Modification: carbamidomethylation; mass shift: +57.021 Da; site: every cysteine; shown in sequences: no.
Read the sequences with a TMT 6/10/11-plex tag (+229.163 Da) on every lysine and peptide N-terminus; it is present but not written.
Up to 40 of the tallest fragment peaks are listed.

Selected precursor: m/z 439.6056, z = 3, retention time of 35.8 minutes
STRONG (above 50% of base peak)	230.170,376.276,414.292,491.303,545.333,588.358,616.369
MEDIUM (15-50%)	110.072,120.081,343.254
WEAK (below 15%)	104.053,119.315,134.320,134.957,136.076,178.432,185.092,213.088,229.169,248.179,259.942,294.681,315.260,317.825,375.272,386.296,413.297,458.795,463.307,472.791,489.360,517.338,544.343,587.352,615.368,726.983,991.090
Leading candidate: LAMAIPDK
Estimated confidence: near certain, 99%
Mods: only the fixed ones
Formula: C54[13C]8H107N11[15N]2O15S
Error: +0.8 ppm
Share of listed intensity explained: 87%
Bonds covered: 7 of 7
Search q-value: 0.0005
Protein: 1,4-alpha-glucan-branching enzyme (GBE1, Q04446)
Measured neutral mass: 1315.795 Da
Assignments:
| m/z | ion |
|---|---|
| 376.276 | y1 |
| 491.303 | y2 |
| 588.358 | y3 |
| 294.681 | y3^2+ |
| 343.254 | b1 |
| 414.292 | b2 |
| 545.333 | b3 |
| 616.369 | b4 |
| 315.260 | a1 |
| 386.296 | a2 |
| 517.338 | a3 |
| 185.092 | PD-CO internal |
| 213.088 | PD internal |
| 104.053 | imm. M |
| 230.170 | whole tag |

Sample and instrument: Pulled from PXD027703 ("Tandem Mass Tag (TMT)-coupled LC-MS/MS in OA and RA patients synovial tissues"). The analysed material came from Homo sapiens. Experimental condition: run type: fraction series; material: synovial tissue; mixed groups: rheumatoid arthritis pools and osteoarthritis pools; extract: high pH reversed-phase peptide fraction. Digest: trypsin. Instrument: Q Exactive (fragmentation by HCD).